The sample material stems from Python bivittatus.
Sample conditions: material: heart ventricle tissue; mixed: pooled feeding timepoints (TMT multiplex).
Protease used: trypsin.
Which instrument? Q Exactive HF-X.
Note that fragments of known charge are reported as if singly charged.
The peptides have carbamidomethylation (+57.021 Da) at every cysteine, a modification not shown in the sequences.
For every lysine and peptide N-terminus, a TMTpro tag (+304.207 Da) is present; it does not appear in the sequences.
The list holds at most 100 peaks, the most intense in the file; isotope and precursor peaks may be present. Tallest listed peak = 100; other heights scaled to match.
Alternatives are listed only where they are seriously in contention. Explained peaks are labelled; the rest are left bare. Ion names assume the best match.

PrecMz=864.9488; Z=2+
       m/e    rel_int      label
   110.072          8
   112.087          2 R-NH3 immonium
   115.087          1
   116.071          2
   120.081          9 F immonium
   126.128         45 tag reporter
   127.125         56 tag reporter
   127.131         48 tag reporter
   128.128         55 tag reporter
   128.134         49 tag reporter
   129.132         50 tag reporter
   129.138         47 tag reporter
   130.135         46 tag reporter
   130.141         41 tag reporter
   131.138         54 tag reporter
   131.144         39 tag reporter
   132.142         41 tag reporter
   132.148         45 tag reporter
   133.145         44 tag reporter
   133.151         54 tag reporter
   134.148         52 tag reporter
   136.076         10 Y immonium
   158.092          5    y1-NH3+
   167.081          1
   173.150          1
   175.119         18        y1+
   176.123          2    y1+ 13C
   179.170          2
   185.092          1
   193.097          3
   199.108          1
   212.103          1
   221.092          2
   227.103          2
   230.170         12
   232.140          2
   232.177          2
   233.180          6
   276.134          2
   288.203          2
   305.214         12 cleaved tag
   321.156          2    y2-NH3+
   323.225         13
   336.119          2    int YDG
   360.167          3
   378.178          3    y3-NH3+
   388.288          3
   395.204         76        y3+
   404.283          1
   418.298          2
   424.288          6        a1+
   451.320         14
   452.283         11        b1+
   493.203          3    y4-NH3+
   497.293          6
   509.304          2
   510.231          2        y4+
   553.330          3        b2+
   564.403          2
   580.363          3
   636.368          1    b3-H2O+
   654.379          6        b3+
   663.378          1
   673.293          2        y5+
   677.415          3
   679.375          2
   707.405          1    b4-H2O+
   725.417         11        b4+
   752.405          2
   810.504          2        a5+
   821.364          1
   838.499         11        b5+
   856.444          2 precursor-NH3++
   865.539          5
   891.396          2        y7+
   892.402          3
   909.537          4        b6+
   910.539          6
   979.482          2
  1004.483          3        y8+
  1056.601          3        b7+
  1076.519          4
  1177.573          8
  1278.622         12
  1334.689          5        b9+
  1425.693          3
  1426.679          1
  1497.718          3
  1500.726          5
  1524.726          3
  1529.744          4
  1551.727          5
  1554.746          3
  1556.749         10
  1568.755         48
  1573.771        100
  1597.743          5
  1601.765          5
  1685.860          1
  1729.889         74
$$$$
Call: FTTALAFYDGYR (0.99)
Elemental formula: C76[13C]7H118N16[15N]2O22; Monoisotopic mass: 1727.8844 Da; Error: -0.8 ppm; Intensity explained: 70%; Bonds covered: 10 of 11; Taxon: Python bivittatus; Neutral mass: 1727.883 Da; Residues the ladder does not order: G10-Y11